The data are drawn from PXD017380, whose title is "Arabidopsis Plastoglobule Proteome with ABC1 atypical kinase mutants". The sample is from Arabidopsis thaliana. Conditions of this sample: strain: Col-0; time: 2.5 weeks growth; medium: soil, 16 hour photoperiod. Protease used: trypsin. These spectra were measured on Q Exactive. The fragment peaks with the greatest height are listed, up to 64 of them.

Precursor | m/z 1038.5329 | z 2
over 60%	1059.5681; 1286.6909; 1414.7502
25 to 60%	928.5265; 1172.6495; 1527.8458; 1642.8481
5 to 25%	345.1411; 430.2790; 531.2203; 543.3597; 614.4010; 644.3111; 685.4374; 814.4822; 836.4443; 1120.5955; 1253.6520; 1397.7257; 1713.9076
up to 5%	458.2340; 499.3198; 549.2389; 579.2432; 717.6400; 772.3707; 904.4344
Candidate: GFTGADLQNLMNEAAILAAR
Estimated confidence: firm, 99%
Modified residues: none
Theoretical neutral mass: 2075.0470 Da
Precursor mass error: +2.1 ppm
Explained intensity: 93%
Bonds covered: 13 of 19
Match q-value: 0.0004
Cleavage: one end was not made by the enzyme
Ion assignments: int. TGAD (345.14), y(4) (430.28), b(6)-H2O (531.22), y(5) (543.36), b(6) (549.24), y(6) (614.40), b(7)-H2O (644.31), y(7) (685.44), b(8)-H2O (772.37), y(8) (814.48), y(9) (928.53), y(10) (1059.57), y(11) (1172.65), y(12) (1286.69), y(13)-NH3 (1397.73), y(13) (1414.75), y(14) (1527.85), y(15) (1642.85), y(16) (1713.91)